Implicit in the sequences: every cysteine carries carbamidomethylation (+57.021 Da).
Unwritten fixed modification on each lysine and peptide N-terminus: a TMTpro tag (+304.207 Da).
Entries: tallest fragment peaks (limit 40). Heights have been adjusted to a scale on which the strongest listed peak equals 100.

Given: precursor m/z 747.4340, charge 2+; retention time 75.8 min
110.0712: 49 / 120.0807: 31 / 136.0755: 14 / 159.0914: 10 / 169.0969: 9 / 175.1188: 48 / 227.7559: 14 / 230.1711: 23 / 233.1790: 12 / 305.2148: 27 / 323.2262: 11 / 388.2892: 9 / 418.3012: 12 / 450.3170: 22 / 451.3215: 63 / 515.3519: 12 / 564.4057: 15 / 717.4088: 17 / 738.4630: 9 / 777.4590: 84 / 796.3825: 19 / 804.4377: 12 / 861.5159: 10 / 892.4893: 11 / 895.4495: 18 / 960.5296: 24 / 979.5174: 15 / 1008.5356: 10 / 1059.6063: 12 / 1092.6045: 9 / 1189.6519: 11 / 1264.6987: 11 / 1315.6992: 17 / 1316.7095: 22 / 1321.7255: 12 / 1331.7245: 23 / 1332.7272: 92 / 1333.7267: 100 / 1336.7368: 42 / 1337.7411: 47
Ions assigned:
ion	m/z
y1 +R	175.1188
y7	777.4590
y8 +D	892.4893
y9 +S	979.5174
y10 +I	1092.6045
b2 +PI	515.3519
b4 +SD	717.4088
b5 +S	804.4377
b7 +VG	960.5296
b8 +V	1059.6063
immonium F	120.0807
tag ion	305.2148
Assignment: PISDSVGVFLR
Estimated probability: 99%
Elemental formula: C62[13C]7H113N15[15N]2O19
Precursor mass error: -2.7 ppm
Backbone bonds with an ion: 8 of 10
Source protein: Calcium uniporter protein, mitochondrial (MCU, Q8NE86)
Location: 103-113
Organism: Homo sapiens
Precursor neutral mass: 1492.853 Da

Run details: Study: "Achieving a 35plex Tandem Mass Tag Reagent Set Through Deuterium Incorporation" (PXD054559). This one is from Homo sapiens. Sample details: material: cells. The digestion used trypsin. Fragmentation type: HCD.